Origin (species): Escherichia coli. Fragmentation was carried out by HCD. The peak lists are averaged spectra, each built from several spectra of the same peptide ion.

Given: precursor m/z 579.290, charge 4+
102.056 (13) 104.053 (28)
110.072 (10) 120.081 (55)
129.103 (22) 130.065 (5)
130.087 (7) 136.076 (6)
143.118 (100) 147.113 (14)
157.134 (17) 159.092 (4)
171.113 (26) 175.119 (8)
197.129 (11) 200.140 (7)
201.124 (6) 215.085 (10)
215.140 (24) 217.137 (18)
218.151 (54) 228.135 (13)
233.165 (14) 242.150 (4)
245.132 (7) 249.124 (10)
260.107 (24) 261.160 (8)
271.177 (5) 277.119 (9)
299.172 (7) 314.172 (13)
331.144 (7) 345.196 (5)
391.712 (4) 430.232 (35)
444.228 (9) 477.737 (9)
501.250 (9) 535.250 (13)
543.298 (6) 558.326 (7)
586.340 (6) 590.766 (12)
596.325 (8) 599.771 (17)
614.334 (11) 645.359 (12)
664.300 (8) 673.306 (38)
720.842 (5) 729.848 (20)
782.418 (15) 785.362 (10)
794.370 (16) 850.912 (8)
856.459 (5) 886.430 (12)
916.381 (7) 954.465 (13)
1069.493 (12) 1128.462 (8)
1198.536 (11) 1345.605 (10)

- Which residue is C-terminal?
  Lysine, i.e. K.

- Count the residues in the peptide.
  Residues: 22.

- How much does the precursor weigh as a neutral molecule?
  Multiplying (m/z − 1.00728) by 4 gives a neutral mass of 2313.131 Da.

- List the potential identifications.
  GLGAMIAIELFEDGDHSKPDAK
Reliability: 99%
Competing matches: n/a

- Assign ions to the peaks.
  - immonium E, 102.056
- immonium M, 104.053
- immonium H, 110.072
- immonium F, 120.081
- y1-H2O+, 129.103
- y1-NH3+, 130.087
- a2+, 143.118
- y1+, 147.113
- b2+, 171.113
- a3+, 200.140
- y2-NH3+, 201.124
- MI-CO internal, 217.137
- y2+, 218.151
- b3+, 228.135
- LF-CO internal, 233.165
- LGA internal, 242.150
- MI internal, 245.132
- FE-CO internal, 249.124
- GAM internal, 260.107
- LF internal, 261.160
- a4+, 271.177
- FE internal, 277.119
- b4+, 299.172
- AIE internal, 314.172
- y7++, 391.712
- y4+, 430.232
- y9++, 477.737
- y10++, 535.250
- b6+, 543.298
- y5+, 558.326
- a7+, 586.340
- y11-H2O++, 590.766
- b7-H2O+, 596.325
- y11++, 599.771
- b7+, 614.334
- y6+, 645.359
- y12-H2O++, 664.300
- y12++, 673.306
- y13-H2O++, 720.842
- y13++, 729.848
- y7+, 782.418
- y14-H2O++, 785.362
- y14++, 794.370
- y15++, 850.912
- b9+, 856.459
- y16++, 886.430
- y9+, 954.465
- y10+, 1069.493
- y11+, 1198.536
- y12+, 1345.605

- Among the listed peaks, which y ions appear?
  y1, y2, y4, y5, y6, y7, y9, y10, y11, y12, y13, y14, y15 and y16.

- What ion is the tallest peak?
  m/z 143.118 is identified as a2+, representing the first 2 residues (GL), charge 1+, minus CO.

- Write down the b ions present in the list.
  b2, b3, b4, b6, b7 and b9.

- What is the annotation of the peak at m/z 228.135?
  m/z 228.135 is due to b3+, that is, the first 3 residues (GLG), charge 1+.